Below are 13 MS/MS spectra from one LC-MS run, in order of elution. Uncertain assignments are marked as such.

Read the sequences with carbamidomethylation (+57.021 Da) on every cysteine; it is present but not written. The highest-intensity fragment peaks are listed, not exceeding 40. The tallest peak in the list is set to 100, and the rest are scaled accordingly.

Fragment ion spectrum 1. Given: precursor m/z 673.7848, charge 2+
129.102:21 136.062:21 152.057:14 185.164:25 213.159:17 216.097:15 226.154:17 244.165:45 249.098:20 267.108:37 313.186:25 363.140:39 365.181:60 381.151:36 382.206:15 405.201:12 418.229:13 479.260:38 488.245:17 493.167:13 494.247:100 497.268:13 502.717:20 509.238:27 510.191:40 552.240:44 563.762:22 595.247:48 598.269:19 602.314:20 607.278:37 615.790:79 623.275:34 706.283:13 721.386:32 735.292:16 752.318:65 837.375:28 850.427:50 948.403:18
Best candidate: NEHELEPSS(+79.97)PK
ID confidence: probable
Modifications: phosphorylation on S9
Peptide ends: one end was not made by the enzyme
Fragment annotation: 129.102 y(1)-H2O, 216.097 a(2), 226.154 y(2)-H2O, 244.165 y(2), 249.098 internal-EH-H2O, 267.108 internal-EH, 313.186 y(3)-H3PO4, 363.140 b(3)-H2O, 381.151 b(3), 493.167 b(4)-NH3, 497.268 y(5)-H3PO4, 510.191 b(4), 552.240 y(9)^2+, 595.247 y(5), 623.275 b(5), 706.283 y(6)-H2O, 735.292 b(6)-NH3, 752.318 b(6), 837.375 y(7), 948.403 y(8)-H2O

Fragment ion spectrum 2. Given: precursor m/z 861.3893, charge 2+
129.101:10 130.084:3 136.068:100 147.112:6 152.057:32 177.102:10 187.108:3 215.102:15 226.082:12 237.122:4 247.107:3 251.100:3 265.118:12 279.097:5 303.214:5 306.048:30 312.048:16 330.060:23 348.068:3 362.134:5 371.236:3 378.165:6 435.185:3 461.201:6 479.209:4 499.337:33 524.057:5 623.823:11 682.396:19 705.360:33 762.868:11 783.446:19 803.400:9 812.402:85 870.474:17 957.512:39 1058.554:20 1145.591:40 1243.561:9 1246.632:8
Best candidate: VDYTSTSSTGGS(+79.97)PVRK
ID confidence: probable
Modifications: phosphorylation on S12
Peptide ends: one end was not made by the enzyme
Fragment annotation: 129.101 y(1)-H2O, 130.084 y(1)-NH3, 147.112 y(1), 187.108 a(2), 215.102 b(2), 237.122 internal-YT-CO, 247.107 internal-YT-H2O, 251.100 internal-DY-CO, 265.118 internal-YT, 279.097 internal-DY, 303.214 y(2), 378.165 b(3), 461.201 b(4)-H2O, 479.209 b(4), 499.337 y(4), 623.823 y(13)-H3PO4^2+, 682.396 y(7)-H3PO4, 705.360 y(14)-H3PO4^2+, 762.868 y(15)-H3PO4^2+, 783.446 y(8)-H3PO4, 812.402 precursor-H3PO4^2+, 870.474 y(9)-H3PO4, 957.512 y(10)-H3PO4, 1058.554 y(11)-H3PO4, 1145.591 y(12)-H3PO4, 1243.561 y(12), 1246.632 y(13)-H3PO4

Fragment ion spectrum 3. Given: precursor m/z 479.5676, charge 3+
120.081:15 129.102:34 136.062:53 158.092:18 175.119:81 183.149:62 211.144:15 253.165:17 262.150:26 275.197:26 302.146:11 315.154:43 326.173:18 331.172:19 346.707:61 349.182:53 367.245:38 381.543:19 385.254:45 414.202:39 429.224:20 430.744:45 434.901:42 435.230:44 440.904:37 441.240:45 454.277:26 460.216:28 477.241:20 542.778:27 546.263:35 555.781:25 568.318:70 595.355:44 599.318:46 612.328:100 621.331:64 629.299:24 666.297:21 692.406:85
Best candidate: PLRPLDTS(+79.97)QSSR
ID confidence: probable
Also possible: PLRPLDT(+79.97)SQSSR, outside chance
The site of the modification is ambiguous.
Modifications: phosphorylation on S8
Fragment annotation for the first candidate: 158.092 y(1)-NH3, 175.119 y(1), 183.149 a(2), 211.144 b(2), 262.150 y(2), 326.173 internal-PLD, 331.172 y(3)-H2O, 346.707 b(6)^2+, 349.182 y(3), 367.245 b(3), 460.216 y(4)-NH3, 477.241 y(4), 546.263 y(5)-H3PO4, 621.331 y(11)-H3PO4^2+, 692.406 b(6)

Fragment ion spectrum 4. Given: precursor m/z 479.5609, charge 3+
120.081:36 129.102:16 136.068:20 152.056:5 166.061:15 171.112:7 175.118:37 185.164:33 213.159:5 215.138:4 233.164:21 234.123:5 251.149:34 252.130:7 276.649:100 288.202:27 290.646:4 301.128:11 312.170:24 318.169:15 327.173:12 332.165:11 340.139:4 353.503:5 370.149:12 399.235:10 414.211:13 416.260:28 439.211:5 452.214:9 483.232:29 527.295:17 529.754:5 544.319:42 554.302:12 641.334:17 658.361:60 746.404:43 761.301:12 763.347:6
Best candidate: IHYS(+79.97)PTNQQLR
ID confidence: secure
Modifications: phosphorylation on S4
Peptide ends: one end was not made by the enzyme
Fragment annotation: 175.118 y(1), 251.149 b(2), 288.202 y(2), 290.646 b(5)-H3PO4^2+, 301.128 internal-HY, 399.235 y(3)-NH3, 414.211 b(3), 416.260 y(3), 483.232 b(4)-H3PO4, 527.295 y(4)-NH3, 544.319 y(4), 641.334 y(5)-NH3, 658.361 y(5), 761.301 b(6)-H2O

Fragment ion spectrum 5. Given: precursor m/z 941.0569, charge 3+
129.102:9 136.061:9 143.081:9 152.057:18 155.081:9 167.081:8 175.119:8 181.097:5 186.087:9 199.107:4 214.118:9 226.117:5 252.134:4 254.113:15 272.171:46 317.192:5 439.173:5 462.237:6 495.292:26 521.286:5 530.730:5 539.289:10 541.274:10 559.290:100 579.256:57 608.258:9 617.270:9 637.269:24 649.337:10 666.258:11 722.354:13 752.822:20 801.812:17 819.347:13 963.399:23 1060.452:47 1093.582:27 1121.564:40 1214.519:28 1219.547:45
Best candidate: ATAS(+79.97)PRPSSGNIPSSPT(+79.97)ASGGGSPTS(+79.97)PR
ID confidence: outside chance
Also possible: ATASPRPS(+79.97)SGNIPSSPTAS(+79.97)GGGSPTS(+79.97)PR, outside chance; ATASPRPS(+79.97)SGNIPSSPTASGGGS(+79.97)PTS(+79.97)PR, outside chance; AT(+79.97)ASPRPSSGNIPSSPT(+79.97)ASGGGSPTS(+79.97)PR, outside chance
The site of the modification is ambiguous.
Fragment annotation for the first candidate: 155.081 b(2)-H2O, 175.119 y(1), 226.117 b(3)-H2O, 272.171 y(2), 439.173 y(3), 539.289 y(5)-H3PO4, 617.270 y(13)-H3PO4^2+, 637.269 y(5), 666.258 y(13)^2+, 752.822 y(16)-H3PO4^2+, 801.812 y(16)^2+, 1121.564 b(12)-H3PO4, 1219.547 b(12)

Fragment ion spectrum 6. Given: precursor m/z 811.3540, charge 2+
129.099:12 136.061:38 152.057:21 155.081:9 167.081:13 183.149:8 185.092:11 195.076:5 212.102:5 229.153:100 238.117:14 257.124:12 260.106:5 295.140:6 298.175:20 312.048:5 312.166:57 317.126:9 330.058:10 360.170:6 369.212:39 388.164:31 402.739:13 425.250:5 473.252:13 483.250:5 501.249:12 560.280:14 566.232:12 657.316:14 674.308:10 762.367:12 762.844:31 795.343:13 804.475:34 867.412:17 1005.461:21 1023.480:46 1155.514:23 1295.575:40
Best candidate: AGAGMITQHSSNAS(+79.97)PI
ID confidence: secure
Modifications: phosphorylation on S14
Peptide ends: one end was not made by the enzyme
Fragment annotation: 229.153 y(2), 257.124 b(4), 260.106 internal-AGM, 298.175 y(3)-H3PO4, 317.126 internal-GAGM, 360.170 a(5), 369.212 y(4)-H3PO4, 388.164 b(5), 473.252 a(6), 483.250 y(5)-H3PO4, 501.249 b(6), 657.316 y(7)-H3PO4, 762.367 precursor-H3PO4^2+, 867.412 b(9), 1155.514 b(12), 1295.575 b(14)-H3PO4

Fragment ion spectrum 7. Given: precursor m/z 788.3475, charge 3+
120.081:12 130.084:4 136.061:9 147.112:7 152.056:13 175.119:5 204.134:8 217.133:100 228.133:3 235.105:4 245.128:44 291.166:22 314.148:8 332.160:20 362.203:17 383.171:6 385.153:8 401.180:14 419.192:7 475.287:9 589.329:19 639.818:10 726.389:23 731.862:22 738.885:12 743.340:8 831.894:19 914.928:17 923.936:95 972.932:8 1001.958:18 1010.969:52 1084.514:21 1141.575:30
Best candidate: PFSSPSMS(+79.97)PSHGMNIHNLASGK
ID confidence: probable
Modifications: phosphorylation on S8
Fragment annotation: 120.081 Imm-F, 130.084 y(1)-NH3, 147.112 y(1), 204.134 y(2), 217.133 a(2), 228.133 internal-NI, 235.105 internal-FS, 245.128 b(2), 291.166 y(3), 314.148 b(3)-H2O, 332.160 b(3), 362.203 y(4), 401.180 b(4)-H2O, 419.192 b(4), 475.287 y(5), 589.329 y(6), 639.818 y(12)^2+, 726.389 y(7), 731.862 y(14)^2+, 831.894 y(16)-H3PO4^2+, 923.936 y(18)-H3PO4^2+, 972.932 y(18)^2+, 1010.969 y(20)-H3PO4^2+, 1141.575 y(11)

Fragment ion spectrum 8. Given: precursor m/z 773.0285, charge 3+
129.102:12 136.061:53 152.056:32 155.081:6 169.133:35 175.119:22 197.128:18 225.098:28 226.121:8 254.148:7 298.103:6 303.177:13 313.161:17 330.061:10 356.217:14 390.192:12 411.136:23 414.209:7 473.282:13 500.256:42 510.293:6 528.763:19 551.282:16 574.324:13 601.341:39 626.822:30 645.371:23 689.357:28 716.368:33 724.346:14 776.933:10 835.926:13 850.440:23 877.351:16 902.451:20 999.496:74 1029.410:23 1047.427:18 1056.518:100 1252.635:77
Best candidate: SRS(+79.97)PPGSGASTPVGPWDQAVQR
ID confidence: probable
Also possible: S(+79.97)RSPPGSGASTPVGPWDQAVQR, outside chance
The site of the modification is ambiguous.
Modifications: phosphorylation on S3
Peptide ends: one end was not made by the enzyme
Fragment annotation for the first candidate: 155.081 internal-PG, 169.133 internal-PV-CO, 175.119 y(1), 197.128 internal-PV, 254.148 internal-PVG, 303.177 y(2), 313.161 b(3)-H3PO4, 390.192 b(9)-H3PO4^2+, 411.136 b(3), 473.282 y(4), 500.256 y(8)^2+, 528.763 y(9)^2+, 601.341 y(5), 626.822 y(11)^2+, 716.368 y(6), 877.351 b(9), 902.451 y(7), 999.496 y(8), 1047.427 b(11)-H2O, 1056.518 y(9), 1252.635 y(11)

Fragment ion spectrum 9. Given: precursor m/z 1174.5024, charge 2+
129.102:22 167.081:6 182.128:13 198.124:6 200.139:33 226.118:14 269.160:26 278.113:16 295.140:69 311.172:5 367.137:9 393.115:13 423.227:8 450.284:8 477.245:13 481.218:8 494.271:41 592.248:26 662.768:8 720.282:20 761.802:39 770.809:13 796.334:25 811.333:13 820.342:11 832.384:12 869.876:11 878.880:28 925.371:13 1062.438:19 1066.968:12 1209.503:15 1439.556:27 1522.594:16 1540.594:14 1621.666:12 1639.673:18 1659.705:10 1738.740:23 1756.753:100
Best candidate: AKS(+79.97)PQPPVEEEDEHFDDTVV
ID confidence: probable
Modifications: phosphorylation on S3
Peptide ends: one end was not made by the enzyme
Fragment annotation: 182.128 b(2)-H2O, 198.124 internal-PQ-CO, 200.139 b(2), 226.118 internal-PQ, 269.160 b(3)-H3PO4, 367.137 b(3), 393.115 internal-S(+79.97)PQ, 423.227 internal-PPVE, 494.271 b(5)-H3PO4, 592.248 b(5), 832.384 y(7), 869.876 y(15)-H2O^2+, 878.880 y(15)^2+, 1066.968 b(19)-H3PO4^2+, 1659.705 y(14), 1738.740 y(15)-H2O, 1756.753 y(15)

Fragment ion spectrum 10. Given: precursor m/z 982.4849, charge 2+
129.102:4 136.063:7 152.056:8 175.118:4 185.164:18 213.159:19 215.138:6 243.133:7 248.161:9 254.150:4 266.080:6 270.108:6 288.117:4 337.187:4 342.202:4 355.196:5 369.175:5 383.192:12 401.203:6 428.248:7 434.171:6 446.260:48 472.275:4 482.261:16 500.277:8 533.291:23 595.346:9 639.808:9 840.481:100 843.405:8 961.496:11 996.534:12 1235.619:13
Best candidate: VLEGTIEQSS(+79.97)PPLSPTTK
ID confidence: favoured
Also possible: VLEGTIEQS(+79.97)SPPLSPTTK, outside chance
The site of the modification is ambiguous.
Fragment annotation for the first candidate: 129.102 y(1)-H2O, 185.164 a(2), 213.159 b(2), 215.138 internal-TI, 243.133 internal-LE, 248.161 y(2), 270.108 internal-EGT-H2O, 288.117 internal-EGT, 342.202 b(3), 401.203 internal-LEGT, 428.248 y(4)-H2O, 446.260 y(4), 482.261 b(5)-H2O, 533.291 y(5), 595.346 b(6)-H2O, 840.481 y(8), 996.534 y(10)-H3PO4

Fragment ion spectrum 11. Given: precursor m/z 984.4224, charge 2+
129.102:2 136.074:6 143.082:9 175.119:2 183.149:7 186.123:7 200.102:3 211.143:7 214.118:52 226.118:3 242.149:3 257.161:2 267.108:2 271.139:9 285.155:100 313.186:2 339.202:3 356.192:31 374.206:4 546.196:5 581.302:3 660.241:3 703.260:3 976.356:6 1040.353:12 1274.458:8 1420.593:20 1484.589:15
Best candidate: (+43.01)-GIAAQPLYAGYCNHENM(+15.99)
ID confidence: probable
Modifications: carbamylation on the N-terminus and oxidation on M17
Fragment annotation: 136.074 Imm-Y, 143.082 internal-AA, 183.149 internal-PL-CO, 186.123 a(2), 200.102 internal-AQ, 211.143 internal-PL, 214.118 b(2), 226.118 internal-QP, 257.161 a(3), 267.108 internal-HE, 271.139 internal-AAQ, 285.155 b(3), 339.202 internal-QPL, 356.192 b(4), 374.206 internal-PLY, 546.196 y(4), 581.302 b(6), 660.241 y(5), 976.356 y(8)-CH4SO, 1040.353 y(8), 1274.458 y(10), 1420.593 y(12)-CH4SO, 1484.589 y(12)

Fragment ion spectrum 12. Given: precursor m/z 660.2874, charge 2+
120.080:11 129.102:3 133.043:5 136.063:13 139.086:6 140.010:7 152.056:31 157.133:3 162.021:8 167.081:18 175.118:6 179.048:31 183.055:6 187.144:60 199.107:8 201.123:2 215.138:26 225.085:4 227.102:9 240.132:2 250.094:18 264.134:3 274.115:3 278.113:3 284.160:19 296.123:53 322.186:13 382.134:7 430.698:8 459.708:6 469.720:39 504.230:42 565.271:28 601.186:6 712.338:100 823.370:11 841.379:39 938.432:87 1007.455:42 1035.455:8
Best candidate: TLS(+79.97)PEFNERF
ID confidence: secure
Modifications: phosphorylation on S3
Peptide ends: one end was not made by the enzyme
Fragment annotation: 120.080 Imm-F, 187.144 a(2), 199.107 internal-PE-CO, 215.138 b(2), 227.102 internal-PE, 284.160 b(3)-H3PO4, 322.186 y(2), 382.134 b(3), 469.720 y(7)^2+, 504.230 y(8)-H3PO4^2+, 565.271 y(4), 712.338 y(5), 823.370 y(6)-H2O, 841.379 y(6), 938.432 y(7), 1007.455 y(8)-H3PO4

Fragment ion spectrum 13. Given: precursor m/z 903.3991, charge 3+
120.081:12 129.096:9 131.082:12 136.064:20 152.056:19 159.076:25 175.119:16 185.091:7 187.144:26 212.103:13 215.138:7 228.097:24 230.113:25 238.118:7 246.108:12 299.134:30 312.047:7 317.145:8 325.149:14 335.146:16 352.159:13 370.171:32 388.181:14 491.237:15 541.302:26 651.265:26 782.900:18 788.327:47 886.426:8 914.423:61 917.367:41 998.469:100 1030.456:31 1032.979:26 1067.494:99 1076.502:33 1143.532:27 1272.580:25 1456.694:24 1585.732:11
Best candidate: SASAAASS(+79.97)PAGGGAEALELLEHCGVCR
ID confidence: secure
Modifications: phosphorylation on S8
Peptide ends: one end was not made by the enzyme
Fragment annotation: 131.082 a(2), 159.076 b(2), 175.119 y(1), 212.103 internal-ASA-H2O, 228.097 b(3)-H2O, 230.113 internal-ASA, 246.108 b(3), 299.134 b(4)-H2O, 317.145 b(4), 335.146 y(2), 370.171 b(5)-H2O, 388.181 b(5), 491.237 y(4), 651.265 y(5), 788.327 y(6), 914.423 y(17)^2+, 917.367 y(7), 998.469 y(19)^2+, 1030.456 y(8), 1032.979 y(20)-H3PO4^2+, 1076.502 y(21)-H3PO4^2+, 1143.532 y(9), 1272.580 y(10), 1456.694 y(12), 1585.732 y(13)

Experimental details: Sample from Homo sapiens. The sample: material: cancer cell line. Proteolysis: trypsin. Acquisition instrument: Q Exactive Plus.